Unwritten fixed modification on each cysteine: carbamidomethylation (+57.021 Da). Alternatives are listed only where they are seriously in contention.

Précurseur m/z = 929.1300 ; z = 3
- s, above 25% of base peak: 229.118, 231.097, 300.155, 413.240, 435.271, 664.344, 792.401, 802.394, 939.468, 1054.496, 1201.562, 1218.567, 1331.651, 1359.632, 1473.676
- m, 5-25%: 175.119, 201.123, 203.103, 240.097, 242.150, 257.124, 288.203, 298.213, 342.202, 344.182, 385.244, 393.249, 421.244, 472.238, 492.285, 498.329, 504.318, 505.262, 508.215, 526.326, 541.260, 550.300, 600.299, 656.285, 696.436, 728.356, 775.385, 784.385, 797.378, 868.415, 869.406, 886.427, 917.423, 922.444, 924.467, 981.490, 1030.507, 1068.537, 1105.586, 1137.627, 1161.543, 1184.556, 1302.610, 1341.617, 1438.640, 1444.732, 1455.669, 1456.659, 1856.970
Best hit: TEIQQQSALSLLNGTFDFQNDFLR
ID confidence: almost certain, 99%
Modifications: none; Error: -1.3 ppm; Cleavages seen: 18 of 23; Residues the ladder does not order: T1-E2, S7-A8, L9-L12
Assignments:
175.119  y1
201.123  int. LS
203.103  a2
231.097  b2
242.150  int. IQ
257.124  int. QQ
288.203  y2
344.182  b3
385.244  int. ALSL
435.271  y3
472.238  b4
550.300  y4
600.299  b5
664.344  y5
728.356  b6
792.401  y6
797.378  b7-H2O
868.415  b8-H2O
869.406  b8-NH3
886.427  b8
922.444  y7-NH3
939.468  y7
1054.496  y8
1068.537  b10-H2O
1201.562  y9
1302.610  y10
1341.617  y11-H2O
1359.632  y11
1455.669  y12-H2O
1456.659  y12-NH3
1473.676  y12

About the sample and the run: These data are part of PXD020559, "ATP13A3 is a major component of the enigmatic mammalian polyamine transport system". The biological material was derived from Cricetulus griseus. Conditions of this sample: strain: CHO cells; material: cells; extract: membrane fraction. Proteolysis: trypsin. Tandem mass spectra were obtained on Q Exactive HF. These are deconvoluted peaks, so an ion of higher charge, the precursor included, can appear at its 1+ m/z.